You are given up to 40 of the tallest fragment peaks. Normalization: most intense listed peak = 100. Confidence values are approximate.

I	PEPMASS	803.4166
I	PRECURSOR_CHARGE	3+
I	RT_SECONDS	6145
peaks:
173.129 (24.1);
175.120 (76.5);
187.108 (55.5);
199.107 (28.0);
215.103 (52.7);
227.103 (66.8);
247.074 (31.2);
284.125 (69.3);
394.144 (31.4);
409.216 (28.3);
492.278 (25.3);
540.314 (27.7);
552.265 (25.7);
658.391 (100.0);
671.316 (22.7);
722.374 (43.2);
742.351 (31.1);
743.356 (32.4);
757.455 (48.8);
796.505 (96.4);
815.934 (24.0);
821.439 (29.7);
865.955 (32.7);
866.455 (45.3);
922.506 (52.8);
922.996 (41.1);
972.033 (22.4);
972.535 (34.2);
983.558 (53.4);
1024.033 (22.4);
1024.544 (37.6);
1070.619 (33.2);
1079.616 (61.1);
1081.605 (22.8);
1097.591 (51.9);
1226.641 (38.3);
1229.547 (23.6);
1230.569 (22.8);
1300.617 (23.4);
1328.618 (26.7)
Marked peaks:
175.12: y1 +R
658.39: y6
757.46: y7 +V
983.56: y9 +PE
492.28: y9^2
1097.59: y11 +GG
1226.64: y12 +E
1024.03: y20^2
215.10: b2 +DV
187.11: a2
284.13: internal-GPE
552.27: internal-PPEEV
Candidates, best first:
1) DVFPPEEVAVVEGGPEVGEALLR (90%)
Modified residues: none | Calculated monoisotopic mass: 2407.2271 Da | Precursor error: +0.4 ppm | Matched intensity: 38% | Bond coverage: 8 of 22 | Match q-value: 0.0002 | From protein: Aldehyde dehydrogenase (MXAN_0625, Q1DEN0) | Residues: 167-189 | Taxon: Myxococcus xanthus | Measured neutral mass: 2407.228 Da

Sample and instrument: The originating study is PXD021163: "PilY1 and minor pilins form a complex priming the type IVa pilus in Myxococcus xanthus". Sample organism: Myxococcus xanthus DK 1622. The sample: strain: DK1622 derivative. Proteins were cut into peptides with trypsin. Instrument used: Q Exactive.